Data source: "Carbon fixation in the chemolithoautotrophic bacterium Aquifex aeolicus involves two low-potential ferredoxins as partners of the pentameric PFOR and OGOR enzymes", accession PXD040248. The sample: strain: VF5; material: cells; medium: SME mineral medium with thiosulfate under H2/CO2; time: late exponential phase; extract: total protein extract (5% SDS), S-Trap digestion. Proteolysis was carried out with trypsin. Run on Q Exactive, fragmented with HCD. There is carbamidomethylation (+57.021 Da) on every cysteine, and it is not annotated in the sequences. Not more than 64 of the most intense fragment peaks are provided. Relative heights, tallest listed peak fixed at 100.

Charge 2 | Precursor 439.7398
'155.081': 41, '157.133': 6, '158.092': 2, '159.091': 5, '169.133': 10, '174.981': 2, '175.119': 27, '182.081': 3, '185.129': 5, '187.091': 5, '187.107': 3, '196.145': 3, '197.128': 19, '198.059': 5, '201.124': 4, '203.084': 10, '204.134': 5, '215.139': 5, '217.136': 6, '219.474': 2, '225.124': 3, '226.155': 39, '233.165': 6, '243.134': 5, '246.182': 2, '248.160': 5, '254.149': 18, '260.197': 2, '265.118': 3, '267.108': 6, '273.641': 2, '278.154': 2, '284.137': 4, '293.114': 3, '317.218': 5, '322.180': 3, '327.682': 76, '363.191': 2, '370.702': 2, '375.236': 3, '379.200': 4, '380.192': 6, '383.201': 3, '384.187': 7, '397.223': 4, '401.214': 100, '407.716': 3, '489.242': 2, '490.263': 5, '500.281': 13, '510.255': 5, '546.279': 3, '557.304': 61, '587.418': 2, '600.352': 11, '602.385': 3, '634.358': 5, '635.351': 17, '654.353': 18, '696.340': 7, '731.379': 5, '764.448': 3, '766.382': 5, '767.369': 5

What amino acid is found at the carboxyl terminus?
Arginine, R.

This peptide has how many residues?
Peptide length = 8 residues.

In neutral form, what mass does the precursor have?
Using (m/z − 1.00728) × 2, the mass is 877.465 Da.

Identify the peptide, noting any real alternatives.
[Gln->pyro-Glu]-QIPGVPER - 99%

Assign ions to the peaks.
| m/z | ion |
|---|---|
| 401.214 | y3 |
| 327.682 | y6^2 |
| 557.304 | y5 |
| 155.081 | int PG |
| 175.119 | y1 |
| 197.128 | a2 |
| 654.353 | y6 |
| 254.149 | int PGV |
| 500.281 | y4 |
| 384.187 | y3-NH3 |
| 379.200 | b4 |
| 383.201 | y3-H2O |
| 322.180 | b3 |
| 225.124 | b2 |
| 158.092 | y1-NH3 |

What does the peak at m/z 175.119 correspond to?
The ion at m/z 175.119 is y1, corresponding to the last residue (R), charge 1+.